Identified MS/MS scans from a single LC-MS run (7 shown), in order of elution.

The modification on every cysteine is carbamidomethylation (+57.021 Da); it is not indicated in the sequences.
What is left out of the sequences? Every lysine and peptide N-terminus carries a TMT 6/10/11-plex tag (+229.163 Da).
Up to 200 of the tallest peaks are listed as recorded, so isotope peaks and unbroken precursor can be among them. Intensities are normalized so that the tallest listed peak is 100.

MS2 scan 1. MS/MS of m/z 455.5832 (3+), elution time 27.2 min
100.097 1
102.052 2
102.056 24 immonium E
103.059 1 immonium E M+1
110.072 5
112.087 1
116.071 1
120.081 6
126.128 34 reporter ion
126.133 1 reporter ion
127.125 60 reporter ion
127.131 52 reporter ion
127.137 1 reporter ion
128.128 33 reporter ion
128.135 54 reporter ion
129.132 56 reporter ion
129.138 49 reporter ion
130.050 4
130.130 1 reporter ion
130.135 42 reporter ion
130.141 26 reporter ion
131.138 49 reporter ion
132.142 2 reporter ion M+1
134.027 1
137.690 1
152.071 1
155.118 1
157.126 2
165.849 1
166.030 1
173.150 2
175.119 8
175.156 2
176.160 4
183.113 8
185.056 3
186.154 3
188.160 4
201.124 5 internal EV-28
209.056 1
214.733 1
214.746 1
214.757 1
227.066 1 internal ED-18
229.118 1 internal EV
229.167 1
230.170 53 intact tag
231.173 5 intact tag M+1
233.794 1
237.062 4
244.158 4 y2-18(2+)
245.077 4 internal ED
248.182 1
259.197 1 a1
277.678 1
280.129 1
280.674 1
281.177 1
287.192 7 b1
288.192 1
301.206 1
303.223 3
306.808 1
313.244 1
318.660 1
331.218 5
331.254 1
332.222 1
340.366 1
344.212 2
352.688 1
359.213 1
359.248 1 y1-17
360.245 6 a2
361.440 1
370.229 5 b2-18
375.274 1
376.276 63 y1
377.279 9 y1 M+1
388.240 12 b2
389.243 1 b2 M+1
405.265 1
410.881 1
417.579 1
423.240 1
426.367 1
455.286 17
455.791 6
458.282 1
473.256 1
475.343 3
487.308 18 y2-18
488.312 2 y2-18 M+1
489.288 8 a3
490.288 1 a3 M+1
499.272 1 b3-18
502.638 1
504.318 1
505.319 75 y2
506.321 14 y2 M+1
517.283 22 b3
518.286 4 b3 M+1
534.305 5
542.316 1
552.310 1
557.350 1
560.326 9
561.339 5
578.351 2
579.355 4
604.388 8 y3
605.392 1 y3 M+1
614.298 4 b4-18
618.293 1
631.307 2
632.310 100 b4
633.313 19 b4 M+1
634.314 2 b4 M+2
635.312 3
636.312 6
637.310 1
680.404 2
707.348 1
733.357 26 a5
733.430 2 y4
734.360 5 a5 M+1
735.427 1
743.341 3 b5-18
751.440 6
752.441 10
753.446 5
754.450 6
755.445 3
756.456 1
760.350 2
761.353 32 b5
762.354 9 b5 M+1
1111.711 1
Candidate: GTEDEVEK (99%)
Modified residues: only the fixed ones; Calculated monoisotopic mass: 1363.7237 Da; Precursor mass error: +3.0 ppm; Precursor neutral mass: 1363.728 Da

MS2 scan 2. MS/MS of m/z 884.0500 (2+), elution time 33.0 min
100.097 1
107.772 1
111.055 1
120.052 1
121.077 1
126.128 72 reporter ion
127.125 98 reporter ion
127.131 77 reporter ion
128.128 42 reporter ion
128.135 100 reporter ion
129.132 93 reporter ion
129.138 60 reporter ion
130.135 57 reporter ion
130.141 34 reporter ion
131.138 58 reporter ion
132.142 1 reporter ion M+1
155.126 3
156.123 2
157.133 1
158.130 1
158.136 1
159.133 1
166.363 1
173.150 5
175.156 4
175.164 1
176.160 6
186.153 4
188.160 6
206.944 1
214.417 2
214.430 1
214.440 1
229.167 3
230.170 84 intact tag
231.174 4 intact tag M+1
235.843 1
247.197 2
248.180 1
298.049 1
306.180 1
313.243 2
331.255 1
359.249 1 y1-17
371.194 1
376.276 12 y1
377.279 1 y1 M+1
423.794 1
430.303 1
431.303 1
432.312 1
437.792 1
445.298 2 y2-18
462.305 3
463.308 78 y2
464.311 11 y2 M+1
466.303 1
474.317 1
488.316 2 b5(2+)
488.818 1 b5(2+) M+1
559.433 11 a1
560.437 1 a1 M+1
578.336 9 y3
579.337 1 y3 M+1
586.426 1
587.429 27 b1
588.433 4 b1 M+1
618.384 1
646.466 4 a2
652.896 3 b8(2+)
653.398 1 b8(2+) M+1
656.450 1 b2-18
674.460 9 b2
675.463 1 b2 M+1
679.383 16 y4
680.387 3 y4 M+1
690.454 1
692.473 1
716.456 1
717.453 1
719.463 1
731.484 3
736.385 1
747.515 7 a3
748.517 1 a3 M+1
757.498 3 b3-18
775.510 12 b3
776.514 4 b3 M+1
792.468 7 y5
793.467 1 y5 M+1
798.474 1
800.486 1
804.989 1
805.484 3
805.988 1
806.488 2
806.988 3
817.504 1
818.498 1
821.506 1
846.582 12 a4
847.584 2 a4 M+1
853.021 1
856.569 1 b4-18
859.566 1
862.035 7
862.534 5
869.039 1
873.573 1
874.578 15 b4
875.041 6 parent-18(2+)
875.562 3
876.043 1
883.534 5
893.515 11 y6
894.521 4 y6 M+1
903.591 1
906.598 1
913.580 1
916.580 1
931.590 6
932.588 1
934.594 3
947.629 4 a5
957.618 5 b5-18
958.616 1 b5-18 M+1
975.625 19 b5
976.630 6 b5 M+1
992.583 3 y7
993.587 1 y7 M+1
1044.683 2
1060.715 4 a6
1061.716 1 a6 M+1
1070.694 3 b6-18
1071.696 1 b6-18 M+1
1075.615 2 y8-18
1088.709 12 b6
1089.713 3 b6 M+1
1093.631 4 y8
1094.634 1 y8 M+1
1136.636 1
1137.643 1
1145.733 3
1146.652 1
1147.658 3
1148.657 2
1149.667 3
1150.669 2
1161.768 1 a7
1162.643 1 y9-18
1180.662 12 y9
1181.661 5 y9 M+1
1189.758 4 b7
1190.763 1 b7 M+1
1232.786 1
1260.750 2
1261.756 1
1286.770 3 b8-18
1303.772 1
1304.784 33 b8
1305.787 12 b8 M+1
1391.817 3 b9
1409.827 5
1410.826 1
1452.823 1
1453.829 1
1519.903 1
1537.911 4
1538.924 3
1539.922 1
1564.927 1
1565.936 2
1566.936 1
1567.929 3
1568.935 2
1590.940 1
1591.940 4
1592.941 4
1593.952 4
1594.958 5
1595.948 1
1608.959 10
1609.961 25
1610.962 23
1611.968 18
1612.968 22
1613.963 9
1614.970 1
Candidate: KSTVTITDSK (99%)
Modified residues: only the fixed ones; Calculated monoisotopic mass: 1766.0758 Da; Precursor mass error: +5.5 ppm; Precursor neutral mass: 1766.085 Da

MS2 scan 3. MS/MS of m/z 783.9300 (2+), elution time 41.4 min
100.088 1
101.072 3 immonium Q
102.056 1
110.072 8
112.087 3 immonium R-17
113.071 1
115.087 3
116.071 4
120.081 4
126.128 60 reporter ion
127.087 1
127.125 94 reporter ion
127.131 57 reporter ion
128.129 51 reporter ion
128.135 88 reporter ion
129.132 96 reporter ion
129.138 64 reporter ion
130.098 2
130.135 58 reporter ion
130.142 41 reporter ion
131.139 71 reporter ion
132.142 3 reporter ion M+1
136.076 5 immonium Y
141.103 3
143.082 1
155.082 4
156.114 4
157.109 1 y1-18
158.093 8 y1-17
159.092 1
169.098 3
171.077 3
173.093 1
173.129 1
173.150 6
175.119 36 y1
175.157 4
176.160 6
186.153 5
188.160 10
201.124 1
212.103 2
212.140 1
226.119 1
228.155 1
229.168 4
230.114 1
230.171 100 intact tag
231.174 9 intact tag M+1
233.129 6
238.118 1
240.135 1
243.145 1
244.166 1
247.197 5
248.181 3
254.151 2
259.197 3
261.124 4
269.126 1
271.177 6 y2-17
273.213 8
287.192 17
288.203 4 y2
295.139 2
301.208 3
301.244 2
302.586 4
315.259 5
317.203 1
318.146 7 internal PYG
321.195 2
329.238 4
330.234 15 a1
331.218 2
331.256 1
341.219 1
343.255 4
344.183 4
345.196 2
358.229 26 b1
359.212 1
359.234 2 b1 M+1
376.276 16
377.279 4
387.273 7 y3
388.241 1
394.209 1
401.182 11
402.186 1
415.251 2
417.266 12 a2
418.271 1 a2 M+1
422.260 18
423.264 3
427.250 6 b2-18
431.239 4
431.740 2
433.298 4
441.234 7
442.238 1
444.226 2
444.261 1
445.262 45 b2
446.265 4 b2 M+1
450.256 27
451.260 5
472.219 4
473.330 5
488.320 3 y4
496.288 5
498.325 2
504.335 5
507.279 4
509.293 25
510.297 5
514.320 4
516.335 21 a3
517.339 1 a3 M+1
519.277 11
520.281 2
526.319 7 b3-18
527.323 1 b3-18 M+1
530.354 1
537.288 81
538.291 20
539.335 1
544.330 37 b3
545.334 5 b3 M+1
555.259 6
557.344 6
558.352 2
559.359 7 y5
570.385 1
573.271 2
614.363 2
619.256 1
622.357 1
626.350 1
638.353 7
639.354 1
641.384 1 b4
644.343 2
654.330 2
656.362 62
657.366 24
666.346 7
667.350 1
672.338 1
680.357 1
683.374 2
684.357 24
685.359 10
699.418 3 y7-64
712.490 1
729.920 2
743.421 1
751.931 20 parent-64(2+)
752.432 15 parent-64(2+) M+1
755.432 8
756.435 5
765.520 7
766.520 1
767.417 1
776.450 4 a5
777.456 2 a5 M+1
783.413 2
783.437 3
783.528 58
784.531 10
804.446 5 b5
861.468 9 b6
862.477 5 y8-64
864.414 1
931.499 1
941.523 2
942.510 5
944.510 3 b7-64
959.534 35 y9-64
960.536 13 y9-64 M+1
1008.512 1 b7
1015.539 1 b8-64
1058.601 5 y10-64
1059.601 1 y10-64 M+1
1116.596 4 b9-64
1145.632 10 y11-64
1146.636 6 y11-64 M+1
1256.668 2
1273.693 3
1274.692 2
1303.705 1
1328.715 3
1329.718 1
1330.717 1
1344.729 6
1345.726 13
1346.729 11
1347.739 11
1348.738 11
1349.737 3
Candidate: QSVPYGM(ox)ATVIR (99%)
Modified residues: oxidation on M7; Calculated monoisotopic mass: 1565.8439 Da; Precursor mass error: +1.0 ppm; Precursor neutral mass: 1565.845 Da

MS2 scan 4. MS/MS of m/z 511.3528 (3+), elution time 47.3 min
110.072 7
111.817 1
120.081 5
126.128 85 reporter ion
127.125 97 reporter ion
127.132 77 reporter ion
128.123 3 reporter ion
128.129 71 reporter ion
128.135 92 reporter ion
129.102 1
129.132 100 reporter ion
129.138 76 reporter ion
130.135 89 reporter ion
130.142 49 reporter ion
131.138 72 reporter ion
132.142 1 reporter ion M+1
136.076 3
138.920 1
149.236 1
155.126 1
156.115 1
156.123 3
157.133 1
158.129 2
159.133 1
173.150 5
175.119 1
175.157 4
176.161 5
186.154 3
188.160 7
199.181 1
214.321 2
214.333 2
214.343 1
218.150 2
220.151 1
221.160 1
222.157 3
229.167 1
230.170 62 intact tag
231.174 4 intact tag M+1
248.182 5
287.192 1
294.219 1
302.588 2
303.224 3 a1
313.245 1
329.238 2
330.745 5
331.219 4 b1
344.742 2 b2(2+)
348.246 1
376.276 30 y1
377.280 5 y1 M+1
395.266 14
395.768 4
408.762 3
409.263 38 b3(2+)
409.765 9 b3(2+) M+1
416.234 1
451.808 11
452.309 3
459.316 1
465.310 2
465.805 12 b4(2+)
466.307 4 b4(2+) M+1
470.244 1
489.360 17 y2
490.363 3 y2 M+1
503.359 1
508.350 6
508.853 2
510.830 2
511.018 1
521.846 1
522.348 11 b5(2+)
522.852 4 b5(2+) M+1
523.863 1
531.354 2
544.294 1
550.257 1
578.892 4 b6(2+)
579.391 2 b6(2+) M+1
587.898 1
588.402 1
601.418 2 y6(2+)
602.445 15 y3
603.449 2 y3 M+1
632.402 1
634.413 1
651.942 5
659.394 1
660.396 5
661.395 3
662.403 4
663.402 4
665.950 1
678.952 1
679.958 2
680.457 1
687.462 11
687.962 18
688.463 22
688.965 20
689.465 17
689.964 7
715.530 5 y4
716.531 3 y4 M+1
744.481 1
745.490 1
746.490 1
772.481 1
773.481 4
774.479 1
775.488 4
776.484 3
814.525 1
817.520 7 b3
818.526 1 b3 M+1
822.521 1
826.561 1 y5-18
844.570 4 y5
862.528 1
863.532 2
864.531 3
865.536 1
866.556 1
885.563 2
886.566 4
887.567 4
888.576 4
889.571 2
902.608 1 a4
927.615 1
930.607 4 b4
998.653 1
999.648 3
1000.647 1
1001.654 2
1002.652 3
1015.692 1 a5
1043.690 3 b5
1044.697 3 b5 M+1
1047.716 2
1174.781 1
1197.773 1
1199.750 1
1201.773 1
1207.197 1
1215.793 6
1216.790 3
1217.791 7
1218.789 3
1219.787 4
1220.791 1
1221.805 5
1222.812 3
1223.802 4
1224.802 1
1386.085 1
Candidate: TKEILLK (98%)
Modified residues: only the fixed ones; Calculated monoisotopic mass: 1531.0318 Da; Precursor mass error: +3.1 ppm; Precursor neutral mass: 1531.037 Da

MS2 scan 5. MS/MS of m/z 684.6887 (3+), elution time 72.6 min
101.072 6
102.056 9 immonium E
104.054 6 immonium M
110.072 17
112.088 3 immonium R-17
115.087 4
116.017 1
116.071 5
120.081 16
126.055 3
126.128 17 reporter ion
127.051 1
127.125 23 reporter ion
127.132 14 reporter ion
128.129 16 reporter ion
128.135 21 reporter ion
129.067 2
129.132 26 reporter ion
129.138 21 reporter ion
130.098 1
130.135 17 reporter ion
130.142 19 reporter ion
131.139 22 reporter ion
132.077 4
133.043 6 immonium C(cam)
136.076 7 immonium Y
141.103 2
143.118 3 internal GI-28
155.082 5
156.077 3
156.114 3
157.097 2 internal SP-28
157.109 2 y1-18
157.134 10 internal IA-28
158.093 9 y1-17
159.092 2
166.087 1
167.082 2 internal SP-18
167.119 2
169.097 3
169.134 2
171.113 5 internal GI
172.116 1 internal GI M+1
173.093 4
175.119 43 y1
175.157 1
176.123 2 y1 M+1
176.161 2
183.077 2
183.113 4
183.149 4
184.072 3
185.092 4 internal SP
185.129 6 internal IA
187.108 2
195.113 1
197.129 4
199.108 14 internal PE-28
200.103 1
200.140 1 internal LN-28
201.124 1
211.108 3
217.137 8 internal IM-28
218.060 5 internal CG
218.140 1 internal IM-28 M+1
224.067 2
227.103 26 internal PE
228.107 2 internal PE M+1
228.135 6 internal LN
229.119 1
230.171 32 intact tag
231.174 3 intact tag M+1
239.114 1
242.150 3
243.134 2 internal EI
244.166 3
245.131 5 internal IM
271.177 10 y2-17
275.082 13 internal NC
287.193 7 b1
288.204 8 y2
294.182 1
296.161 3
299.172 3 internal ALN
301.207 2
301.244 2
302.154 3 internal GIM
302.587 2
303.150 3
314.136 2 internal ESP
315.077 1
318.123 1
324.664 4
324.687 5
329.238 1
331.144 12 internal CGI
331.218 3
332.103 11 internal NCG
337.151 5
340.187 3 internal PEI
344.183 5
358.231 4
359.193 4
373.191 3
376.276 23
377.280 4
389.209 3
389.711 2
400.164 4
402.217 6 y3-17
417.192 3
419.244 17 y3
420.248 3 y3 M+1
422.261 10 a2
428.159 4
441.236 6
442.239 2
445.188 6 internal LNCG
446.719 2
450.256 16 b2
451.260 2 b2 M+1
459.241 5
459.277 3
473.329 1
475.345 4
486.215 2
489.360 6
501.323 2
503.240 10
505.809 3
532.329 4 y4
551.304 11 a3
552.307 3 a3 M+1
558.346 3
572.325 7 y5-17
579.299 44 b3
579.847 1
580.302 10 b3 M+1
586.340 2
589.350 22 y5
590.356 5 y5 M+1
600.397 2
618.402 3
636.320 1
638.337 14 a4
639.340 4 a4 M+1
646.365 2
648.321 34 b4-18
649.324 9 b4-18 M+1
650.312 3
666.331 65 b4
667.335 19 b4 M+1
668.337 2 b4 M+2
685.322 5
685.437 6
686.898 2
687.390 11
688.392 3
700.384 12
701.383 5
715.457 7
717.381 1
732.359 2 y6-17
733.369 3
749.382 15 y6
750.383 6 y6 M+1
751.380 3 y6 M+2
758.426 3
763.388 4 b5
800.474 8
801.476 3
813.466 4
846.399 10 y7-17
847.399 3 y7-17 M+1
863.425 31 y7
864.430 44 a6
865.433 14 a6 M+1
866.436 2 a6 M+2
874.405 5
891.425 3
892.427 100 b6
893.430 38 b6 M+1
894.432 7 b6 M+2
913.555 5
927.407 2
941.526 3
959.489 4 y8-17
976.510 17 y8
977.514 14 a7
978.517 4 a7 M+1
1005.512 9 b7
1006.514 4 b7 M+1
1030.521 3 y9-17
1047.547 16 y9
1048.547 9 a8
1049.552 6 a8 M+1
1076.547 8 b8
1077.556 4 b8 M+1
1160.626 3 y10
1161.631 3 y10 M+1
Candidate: GYESPEIALNCGIMLR (99%)
Modified residues: only the fixed ones; Calculated monoisotopic mass: 2051.0383 Da; Precursor mass error: +2.9 ppm; Precursor neutral mass: 2051.044 Da
Likely interfering peptide: TQVELLEPPTPELK, charge 3, m/z 684.74; its peaks: y1 (376.276), b2 (459.277), y2 (489.360), b3 (558.346), y3 (618.402), b4 (687.390), y4 (715.457), b5 (800.474), b6 (913.555)

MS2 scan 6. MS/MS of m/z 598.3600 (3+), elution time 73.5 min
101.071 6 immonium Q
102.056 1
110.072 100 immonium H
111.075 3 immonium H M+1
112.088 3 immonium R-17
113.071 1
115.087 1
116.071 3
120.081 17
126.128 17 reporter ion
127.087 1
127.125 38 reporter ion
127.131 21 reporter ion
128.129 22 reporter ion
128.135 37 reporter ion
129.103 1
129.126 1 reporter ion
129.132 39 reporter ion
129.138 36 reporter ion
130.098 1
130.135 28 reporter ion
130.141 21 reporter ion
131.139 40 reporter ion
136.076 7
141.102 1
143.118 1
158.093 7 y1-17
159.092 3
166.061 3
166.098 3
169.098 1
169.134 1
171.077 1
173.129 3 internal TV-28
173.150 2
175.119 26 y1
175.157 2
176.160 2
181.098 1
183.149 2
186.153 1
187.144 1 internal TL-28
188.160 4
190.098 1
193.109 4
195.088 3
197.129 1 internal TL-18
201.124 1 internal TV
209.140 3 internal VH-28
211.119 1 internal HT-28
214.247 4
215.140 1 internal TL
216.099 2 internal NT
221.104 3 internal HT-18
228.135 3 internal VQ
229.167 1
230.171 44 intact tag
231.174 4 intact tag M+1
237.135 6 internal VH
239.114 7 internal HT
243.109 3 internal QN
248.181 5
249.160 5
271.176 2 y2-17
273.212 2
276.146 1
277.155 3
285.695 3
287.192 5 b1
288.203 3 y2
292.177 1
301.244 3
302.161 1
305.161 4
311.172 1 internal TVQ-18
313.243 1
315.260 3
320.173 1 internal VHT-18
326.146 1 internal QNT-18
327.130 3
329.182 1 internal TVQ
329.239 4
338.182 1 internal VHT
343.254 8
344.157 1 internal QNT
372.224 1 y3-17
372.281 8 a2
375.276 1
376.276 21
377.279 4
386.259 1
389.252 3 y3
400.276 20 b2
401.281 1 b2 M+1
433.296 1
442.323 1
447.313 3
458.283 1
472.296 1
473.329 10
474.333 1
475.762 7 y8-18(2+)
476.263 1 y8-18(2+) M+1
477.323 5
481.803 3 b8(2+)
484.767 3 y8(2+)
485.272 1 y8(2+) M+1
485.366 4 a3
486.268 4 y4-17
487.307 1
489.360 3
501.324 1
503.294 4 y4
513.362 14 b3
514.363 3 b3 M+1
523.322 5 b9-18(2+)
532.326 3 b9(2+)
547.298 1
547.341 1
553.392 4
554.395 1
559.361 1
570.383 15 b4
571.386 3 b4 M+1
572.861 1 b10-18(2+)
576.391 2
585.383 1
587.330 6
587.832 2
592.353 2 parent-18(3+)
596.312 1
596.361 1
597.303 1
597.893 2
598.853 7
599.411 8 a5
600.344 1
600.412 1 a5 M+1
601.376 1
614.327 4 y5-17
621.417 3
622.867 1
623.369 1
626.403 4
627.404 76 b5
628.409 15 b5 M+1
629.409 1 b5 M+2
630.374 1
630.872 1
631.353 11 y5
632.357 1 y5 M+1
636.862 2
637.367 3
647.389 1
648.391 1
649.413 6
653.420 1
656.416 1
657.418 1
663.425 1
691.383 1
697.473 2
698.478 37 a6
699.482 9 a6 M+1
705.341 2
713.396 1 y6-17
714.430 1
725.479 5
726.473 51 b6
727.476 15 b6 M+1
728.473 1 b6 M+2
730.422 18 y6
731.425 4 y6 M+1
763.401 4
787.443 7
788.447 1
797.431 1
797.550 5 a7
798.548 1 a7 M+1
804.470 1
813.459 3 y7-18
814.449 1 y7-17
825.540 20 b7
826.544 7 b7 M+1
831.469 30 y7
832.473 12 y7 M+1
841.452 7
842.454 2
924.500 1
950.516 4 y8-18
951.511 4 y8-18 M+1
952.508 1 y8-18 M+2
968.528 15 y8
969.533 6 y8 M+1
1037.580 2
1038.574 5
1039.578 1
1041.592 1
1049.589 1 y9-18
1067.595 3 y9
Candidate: GLLGGVVHTVQNTLR (99%)
Modified residues: only the fixed ones; Calculated monoisotopic mass: 1792.0522 Da; Precursor mass error: +3.3 ppm; Precursor neutral mass: 1792.058 Da

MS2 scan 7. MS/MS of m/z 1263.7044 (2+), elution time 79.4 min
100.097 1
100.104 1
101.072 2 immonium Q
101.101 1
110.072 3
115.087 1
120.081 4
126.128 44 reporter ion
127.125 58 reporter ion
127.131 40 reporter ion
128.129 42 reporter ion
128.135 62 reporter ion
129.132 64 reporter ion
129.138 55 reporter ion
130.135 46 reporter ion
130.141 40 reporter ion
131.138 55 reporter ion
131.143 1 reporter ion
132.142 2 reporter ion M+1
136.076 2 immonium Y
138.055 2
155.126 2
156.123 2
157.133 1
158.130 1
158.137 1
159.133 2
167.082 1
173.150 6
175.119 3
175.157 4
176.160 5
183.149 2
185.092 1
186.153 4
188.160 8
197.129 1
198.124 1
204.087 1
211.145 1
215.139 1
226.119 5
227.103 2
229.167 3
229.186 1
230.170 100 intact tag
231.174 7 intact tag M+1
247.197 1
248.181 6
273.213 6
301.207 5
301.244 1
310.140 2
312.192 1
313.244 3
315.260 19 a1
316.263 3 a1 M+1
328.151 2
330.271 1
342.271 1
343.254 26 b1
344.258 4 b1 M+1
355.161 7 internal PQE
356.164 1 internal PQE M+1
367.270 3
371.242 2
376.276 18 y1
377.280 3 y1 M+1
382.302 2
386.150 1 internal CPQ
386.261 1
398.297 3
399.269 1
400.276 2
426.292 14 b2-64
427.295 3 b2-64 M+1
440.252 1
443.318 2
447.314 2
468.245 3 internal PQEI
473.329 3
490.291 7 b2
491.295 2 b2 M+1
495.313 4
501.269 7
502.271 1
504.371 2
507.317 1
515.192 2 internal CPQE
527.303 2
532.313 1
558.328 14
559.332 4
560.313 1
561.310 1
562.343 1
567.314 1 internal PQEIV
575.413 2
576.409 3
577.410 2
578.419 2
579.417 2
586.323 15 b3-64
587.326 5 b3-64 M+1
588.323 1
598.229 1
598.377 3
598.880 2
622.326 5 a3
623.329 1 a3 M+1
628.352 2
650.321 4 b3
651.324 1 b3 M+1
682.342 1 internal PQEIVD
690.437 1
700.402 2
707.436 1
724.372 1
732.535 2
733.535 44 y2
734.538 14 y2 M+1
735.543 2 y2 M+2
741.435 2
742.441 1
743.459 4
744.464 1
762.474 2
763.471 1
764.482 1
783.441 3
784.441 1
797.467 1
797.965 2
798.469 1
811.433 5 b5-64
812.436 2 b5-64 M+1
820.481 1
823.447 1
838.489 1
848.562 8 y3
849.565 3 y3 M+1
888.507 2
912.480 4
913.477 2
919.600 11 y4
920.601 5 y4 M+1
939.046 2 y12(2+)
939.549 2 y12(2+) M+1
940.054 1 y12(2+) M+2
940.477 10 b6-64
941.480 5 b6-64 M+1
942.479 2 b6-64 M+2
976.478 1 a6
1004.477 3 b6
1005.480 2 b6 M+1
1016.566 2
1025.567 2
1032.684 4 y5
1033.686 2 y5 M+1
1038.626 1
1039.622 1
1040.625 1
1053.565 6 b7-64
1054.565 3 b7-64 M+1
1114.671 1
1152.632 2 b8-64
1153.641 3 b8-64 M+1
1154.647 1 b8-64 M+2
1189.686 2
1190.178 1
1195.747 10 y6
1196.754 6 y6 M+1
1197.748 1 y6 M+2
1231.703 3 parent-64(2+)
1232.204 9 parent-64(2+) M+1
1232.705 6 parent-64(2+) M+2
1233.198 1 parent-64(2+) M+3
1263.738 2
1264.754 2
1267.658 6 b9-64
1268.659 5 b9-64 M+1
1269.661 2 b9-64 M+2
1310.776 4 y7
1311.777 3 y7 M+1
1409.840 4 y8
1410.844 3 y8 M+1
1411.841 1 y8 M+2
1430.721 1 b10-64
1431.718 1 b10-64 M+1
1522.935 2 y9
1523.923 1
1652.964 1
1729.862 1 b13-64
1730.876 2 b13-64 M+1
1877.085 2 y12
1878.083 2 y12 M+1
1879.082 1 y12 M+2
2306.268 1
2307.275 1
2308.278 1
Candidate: LM(ox)CPQEIVDYIADKK (99%)
Modified residues: oxidation on M2; Calculated monoisotopic mass: 2525.3842 Da; Precursor mass error: +4.0 ppm; Precursor neutral mass: 2525.394 Da

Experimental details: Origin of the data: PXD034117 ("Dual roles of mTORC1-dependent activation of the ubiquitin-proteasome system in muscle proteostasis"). Sample species: Mus musculus. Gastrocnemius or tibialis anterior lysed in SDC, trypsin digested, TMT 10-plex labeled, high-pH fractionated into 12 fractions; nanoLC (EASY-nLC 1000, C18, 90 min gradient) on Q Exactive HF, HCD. The sample: material: skeletal muscle. The proteins were cleaved with trypsin. Instrument of acquisition: Q Exactive HF.